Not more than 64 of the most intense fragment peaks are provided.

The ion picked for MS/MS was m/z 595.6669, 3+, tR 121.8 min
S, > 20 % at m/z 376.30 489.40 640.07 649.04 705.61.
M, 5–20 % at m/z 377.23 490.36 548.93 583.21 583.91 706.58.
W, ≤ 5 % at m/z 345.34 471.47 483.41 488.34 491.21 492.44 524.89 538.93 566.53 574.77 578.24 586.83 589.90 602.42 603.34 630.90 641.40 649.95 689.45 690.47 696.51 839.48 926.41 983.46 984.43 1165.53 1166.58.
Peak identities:
  376.30 y1+ +K[TMT6plex]
  489.40 y2+ +I
  602.42 y3+ +L
  689.45 y4+ +S
  926.41 b6+
  983.46 b7+ +G
  492.44 b7++
  548.93 b8++ +L
  649.04 b10++ +SL
  705.61 b11++ +I
  483.41 b7-H2O++
  1165.53 b9-H2O+
  583.21 b9-H2O++
  640.07 b10-H2O++
  696.51 b11-H2O++
  589.90 parent-H2O+++
  377.23 y1+ M+1
  490.36 y2+ M+1
  690.47 y4+ M+1
  984.43 b7+ M+1
  1166.58 b9-H2O+ M+1
Interpretation: [TMT6plex]-DTMDFSGLSLIK[TMT6plex]
Estimated probability: 0.99
Lower-ranked matches: n/a
Chemical formula: C74[13C]8H135N15[15N]2O24S
Calculated monoisotopic mass: 1783.9796 Da
Error: -0.4 ppm
Intensity explained: 89%
From protein: Huntingtin-interacting protein 1-related protein (HIP1R, O75146)
Protein positions: 964-975
Taxon: Homo sapiens
Measured neutral mass: 1783.979 Da

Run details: Taxonomy: Homo sapiens. The sample: fraction: 17. The protease here was trypsin. Spectra were acquired by CID fragmentation; the instrument was Orbitrap Fusion Lumos. Fragment m/z values are accurate only to about 0.5.